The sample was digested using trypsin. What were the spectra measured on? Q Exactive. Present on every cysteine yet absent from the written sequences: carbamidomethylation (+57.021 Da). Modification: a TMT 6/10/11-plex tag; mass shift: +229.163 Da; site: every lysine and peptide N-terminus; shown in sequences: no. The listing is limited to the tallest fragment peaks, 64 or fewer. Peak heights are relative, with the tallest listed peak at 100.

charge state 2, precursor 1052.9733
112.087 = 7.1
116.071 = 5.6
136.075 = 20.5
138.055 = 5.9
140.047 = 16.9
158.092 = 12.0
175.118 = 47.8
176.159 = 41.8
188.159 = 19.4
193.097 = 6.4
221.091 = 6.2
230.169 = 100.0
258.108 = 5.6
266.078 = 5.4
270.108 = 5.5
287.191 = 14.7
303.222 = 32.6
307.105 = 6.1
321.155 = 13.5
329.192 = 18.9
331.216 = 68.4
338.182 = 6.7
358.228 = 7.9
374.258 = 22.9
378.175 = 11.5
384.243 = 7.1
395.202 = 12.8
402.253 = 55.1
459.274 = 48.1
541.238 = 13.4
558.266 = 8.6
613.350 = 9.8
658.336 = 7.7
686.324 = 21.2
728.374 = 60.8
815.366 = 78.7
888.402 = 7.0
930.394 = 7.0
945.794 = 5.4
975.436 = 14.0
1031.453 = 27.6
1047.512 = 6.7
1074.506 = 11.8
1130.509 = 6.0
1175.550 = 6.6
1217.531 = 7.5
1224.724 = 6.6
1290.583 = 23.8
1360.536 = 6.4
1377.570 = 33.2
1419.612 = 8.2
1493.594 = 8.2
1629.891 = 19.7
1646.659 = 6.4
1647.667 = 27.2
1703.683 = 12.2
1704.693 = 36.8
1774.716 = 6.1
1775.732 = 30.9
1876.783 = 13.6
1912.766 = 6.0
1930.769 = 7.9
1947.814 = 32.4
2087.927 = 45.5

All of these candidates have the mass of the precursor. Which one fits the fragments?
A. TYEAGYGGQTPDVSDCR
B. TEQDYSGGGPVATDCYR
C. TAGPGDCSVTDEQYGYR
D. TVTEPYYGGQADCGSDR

Candidate C: TAGPGDCSVTDEQYGYR.

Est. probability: 0.99
Identified fragments:
immonium R-NH3 112.087
immonium Y 136.075
y1-NH3 158.092
y1 175.118
YG-CO internal 193.097
YG internal 221.091
tag ion 230.169
EQ internal 258.108
PGD internal 270.108
a1 303.222
y2-NH3 321.155
b1 331.216
y2 338.182
a2 374.258
y3-NH3 378.175
b2-H2O 384.243
y3 395.202
b2 402.253
b3 459.274
y4-NH3 541.238
y4 558.266
b5 613.350
y5 686.324
b6 728.374
y6 815.366
b7 888.402
y7 930.394
b8 975.436
b9 1074.506
y9 1130.509
b10 1175.550
y10 1217.531
b11 1290.583
y11-NH3 1360.536
y11 1377.570
b12 1419.612
y14 1646.659
y15 1703.683
y16 1774.716